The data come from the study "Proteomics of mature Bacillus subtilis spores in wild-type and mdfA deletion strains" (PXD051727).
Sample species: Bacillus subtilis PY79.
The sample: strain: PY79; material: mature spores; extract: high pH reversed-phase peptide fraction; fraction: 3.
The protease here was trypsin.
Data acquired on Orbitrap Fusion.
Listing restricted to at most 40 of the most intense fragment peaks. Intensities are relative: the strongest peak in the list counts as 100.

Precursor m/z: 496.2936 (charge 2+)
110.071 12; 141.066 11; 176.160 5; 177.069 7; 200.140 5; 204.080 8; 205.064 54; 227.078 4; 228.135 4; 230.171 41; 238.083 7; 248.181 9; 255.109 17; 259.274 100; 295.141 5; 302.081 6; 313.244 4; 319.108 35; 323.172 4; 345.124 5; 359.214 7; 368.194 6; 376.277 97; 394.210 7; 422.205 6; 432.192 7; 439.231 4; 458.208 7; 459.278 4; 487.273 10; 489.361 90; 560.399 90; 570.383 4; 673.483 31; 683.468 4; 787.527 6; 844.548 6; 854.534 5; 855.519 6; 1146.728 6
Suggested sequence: M[+15.9949]GNLAIK[+229.1629] (99%)
PTMs: oxidation on M1 and a TMT 6/10/11-plex tag on K7
Theoretical neutral mass: 990.5735 Da
Protein: Acetyl-coenzyme A synthetase (acsA, P39062)
Location: 403-409
Species: Bacillus subtilis
Measured neutral mass: 990.573 Da
Order not fixed by the main ion series: none
Assignments: 376.28 [y1], 489.36 [y2], 560.40 [y3], 673.48 [y4], 787.53 [y5], 844.55 [y6], 205.06 [b2], 319.11 [b3], 432.19 [b4], 141.07 [b2-CH4SO], 255.11 [b3-CH4SO], 302.08 [b3-NH3], 368.19 [b4-CH4SO], 439.23 [b5-CH4SO], 177.07 [a2], 200.14 [NL-CO internal], 228.14 [NL internal], 230.17 [cleaved tag]